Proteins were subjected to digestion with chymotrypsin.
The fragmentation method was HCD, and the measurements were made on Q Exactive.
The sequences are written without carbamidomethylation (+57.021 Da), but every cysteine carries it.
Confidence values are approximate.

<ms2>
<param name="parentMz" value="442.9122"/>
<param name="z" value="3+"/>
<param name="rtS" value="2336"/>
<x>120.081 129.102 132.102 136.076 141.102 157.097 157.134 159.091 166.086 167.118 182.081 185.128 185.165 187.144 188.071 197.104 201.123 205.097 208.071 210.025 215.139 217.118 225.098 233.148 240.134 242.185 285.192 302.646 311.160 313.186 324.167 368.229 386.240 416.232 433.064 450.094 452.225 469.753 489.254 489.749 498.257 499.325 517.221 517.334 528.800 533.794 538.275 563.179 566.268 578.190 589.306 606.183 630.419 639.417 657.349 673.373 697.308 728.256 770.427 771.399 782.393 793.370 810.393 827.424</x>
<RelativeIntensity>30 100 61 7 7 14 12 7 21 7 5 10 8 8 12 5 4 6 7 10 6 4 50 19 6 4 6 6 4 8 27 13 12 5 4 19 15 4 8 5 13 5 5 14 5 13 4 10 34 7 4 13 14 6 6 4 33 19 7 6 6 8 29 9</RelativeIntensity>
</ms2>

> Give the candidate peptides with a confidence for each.
  SHVQNMIKGVTL: confident

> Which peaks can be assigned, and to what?
- y(1), 132.102
- y(2), 233.148
- y(5), 517.334
- y(6), 630.419
- b(2), 225.098
- b(3), 324.167
- b(4), 452.225
- b(5), 566.268
- b(6), 697.308
- b(7), 810.393
- b(9)++, 498.257
- y(2)-H2O, 215.139
- y(5)-H2O, 499.325
- b(7)-NH3, 793.370
- b(9)-H2O++, 489.254
- b(9)-NH3++, 489.749
- b(11)-H2O++, 589.306
- a(2), 197.104
- a(5), 538.275
- a(7), 782.393
- int. GV-CO, 129.102
- int. GV, 157.097
- int. VT, 201.123
- int. IK, 242.185
- int. KGV, 285.192
- int. KGVT, 386.240

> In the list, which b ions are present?
b2, b3, b4, b5, b6, b7 and b9.

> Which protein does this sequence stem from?
Large ribosomal subunit protein uL6 (RPL9, P32969), residues 75 to 86.